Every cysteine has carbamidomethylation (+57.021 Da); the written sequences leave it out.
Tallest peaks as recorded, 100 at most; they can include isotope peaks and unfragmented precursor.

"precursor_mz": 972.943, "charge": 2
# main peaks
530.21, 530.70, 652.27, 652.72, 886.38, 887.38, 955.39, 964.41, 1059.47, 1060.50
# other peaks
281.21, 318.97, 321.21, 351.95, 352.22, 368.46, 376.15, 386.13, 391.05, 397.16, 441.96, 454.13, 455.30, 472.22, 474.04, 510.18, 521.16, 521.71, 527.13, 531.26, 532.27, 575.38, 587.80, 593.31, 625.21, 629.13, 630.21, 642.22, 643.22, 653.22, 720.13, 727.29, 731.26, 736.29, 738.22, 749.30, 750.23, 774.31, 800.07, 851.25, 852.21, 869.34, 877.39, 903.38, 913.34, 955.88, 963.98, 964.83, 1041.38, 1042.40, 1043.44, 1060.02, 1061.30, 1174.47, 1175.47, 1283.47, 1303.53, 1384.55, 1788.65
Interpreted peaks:
- 376.15: y4
- 575.38: y7 +AGA
- 749.30: y9 +SS
- 1059.47: y12 +GPR
- 530.21: y12(2+)
- 1174.47: y13 +D
- 587.80: y13(2+)
- 652.27: y14(2+) +E
- 527.13: b7
- 642.22: b8 +D
- 886.38: b10 +ED
- 1283.47: b14
- 731.26: y9-H2O
- 1041.38: y12-H2O
- 1042.40: y12-NH3
- 643.22: y14-H2O(2+)
- 397.16: b6-NH3
- 510.18: b7-NH3
- 625.21: b8-NH3
- 869.34: b10-NH3
- 963.98: precursor-H2O(2+)
- 750.23: y9 isotope
- 887.38: b10 isotope
- 1043.44: y12-NH3 isotope
- 1175.47: y13 isotope
Likeliest peptide: GGGGANLDEDGPRSSAGAGSGR [99%]
Chemical formula: C74H121N29O33
Protein match: Single-stranded DNA-binding protein (BAE27_01465, A0A1E7YQP3)
Residues: 111-132
Taxon: Acidithiobacillus caldus

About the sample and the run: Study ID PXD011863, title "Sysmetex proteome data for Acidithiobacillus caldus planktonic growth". Sample species: Acidithiobacillus caldus. Sample details: material: planktonic cells. The protease here was trypsin. Acquired on LTQ Orbitrap Elite. The fragment scans are low resolution (about ±0.5 m/z).